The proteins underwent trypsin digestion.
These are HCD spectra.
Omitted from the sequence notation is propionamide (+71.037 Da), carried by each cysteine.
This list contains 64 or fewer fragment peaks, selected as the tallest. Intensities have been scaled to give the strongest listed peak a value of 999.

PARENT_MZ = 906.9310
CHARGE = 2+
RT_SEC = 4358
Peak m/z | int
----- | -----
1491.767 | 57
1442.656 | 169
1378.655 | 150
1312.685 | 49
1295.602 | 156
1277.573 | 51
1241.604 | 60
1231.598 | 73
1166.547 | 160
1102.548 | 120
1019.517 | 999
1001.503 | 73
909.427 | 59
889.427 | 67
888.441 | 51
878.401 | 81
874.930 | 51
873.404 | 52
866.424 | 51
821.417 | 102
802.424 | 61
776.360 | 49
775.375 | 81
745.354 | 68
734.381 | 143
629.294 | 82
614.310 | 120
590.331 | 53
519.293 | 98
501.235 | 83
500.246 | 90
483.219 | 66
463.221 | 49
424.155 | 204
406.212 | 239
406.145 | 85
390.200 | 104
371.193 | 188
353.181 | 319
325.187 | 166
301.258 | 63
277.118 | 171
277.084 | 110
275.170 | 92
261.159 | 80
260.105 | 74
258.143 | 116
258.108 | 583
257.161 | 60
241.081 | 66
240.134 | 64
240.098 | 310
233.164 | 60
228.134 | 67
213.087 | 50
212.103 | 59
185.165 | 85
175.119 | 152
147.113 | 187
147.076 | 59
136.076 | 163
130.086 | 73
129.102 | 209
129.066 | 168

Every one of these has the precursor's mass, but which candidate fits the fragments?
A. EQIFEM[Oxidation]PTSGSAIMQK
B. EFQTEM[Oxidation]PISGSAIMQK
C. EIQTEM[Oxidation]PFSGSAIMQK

A fits best. Matches (b and y ions) = 13 for A, 8 for B and 9 for C.

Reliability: confident, 99%
Peak identities: 147.113 -> y1; 275.170 -> y2; 406.212 -> y3; 519.293 -> y4; 590.331 -> y5; 734.381 -> y7; 821.417 -> y8; 1019.517 -> y10; 1166.547 -> y11; 1295.602 -> y12; 1442.656 -> y13; 258.108 -> b2; 371.193 -> b3; 129.102 -> y1-18; 130.086 -> y1-17; 257.161 -> y2-18; 258.143 -> y2-17; 1001.503 -> y10-18; 1102.548 -> y11-64; 1231.598 -> y12-64; 1277.573 -> y12-18; 240.098 -> b2-18; 241.081 -> b2-17; 353.181 -> b3-18; 500.246 -> b4-18; 501.235 -> b4-17; 629.294 -> b5-18; 874.930 -> precursor-64^2; 233.164 -> int IF-28; 260.105 -> int MQ; 261.159 -> int IF; 277.084 -> int EM[Oxidation]; 277.118 -> int FE; 390.200 -> int IFE; 406.145 -> int FEM[Oxidation]-18; 424.155 -> int FEM[Oxidation]